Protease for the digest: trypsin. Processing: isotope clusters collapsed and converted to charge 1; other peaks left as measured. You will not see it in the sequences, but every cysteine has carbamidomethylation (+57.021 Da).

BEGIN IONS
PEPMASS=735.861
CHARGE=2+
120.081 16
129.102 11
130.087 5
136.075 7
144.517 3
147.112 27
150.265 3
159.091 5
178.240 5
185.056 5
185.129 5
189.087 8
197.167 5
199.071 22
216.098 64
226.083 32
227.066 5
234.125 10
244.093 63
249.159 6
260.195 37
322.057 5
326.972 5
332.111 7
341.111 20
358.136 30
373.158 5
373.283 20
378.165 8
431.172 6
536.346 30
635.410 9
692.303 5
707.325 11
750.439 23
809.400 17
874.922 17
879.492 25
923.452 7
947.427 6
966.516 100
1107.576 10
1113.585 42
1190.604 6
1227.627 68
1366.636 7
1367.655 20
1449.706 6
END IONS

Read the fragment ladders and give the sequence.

At charge 2+, a precursor m/z of 735.861 gives a neutral mass of 1469.707 Da.

y series, reading in from the C-terminus, initial value water plus a proton (19.018):
y1 147.112: +128.094 = K
y2 260.195: +113.083 = L/I
y3 373.283: +113.088 = L/I
y4 536.346: +163.063 = Y
y5 635.410: +99.064 = V
y6 750.439: +115.029 = D
y7 879.492: +129.053 = E
y8 966.516: +87.024 = S
y9 1113.585: +147.069 = F
y10 1227.627: +114.042 = N
Mass difference, last y ion to MH+: 243.09 = a mass that would fit D + Q, or E + N, or G + W

b ladder from the N-terminus, baseline proton = 1.007:
b2 244.093: +243.086 = a mass that would fit D + Q, or E + N, or G + W
b3 358.136: +114.043 = N

Together the steps give [243.086 Da]NFSEDVYLLK, with each open stretch written as its mass. I and L are not distinguished.

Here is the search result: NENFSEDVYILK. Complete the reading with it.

The gap of 243.086 is NE, calculated 243.086.
The peptide's calculated mass is 1469.704 Da.

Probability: 99%
Identified fragments:
mz,ion
966.516,y8
1227.627,y10
216.098,a2
244.093,b2
1113.585,y9
260.195,y2
226.083,b2-H2O
536.346,y4
358.136,b3
147.112,y1
879.492,y7
750.439,y6
373.283,y3
341.111,b3-NH3
120.081,imm(F)
129.102,y1-H2O
635.410,y5
378.165,DVY internal
332.111,SED internal
136.075,imm(Y)
227.066,b2-NH3
130.087,y1-NH3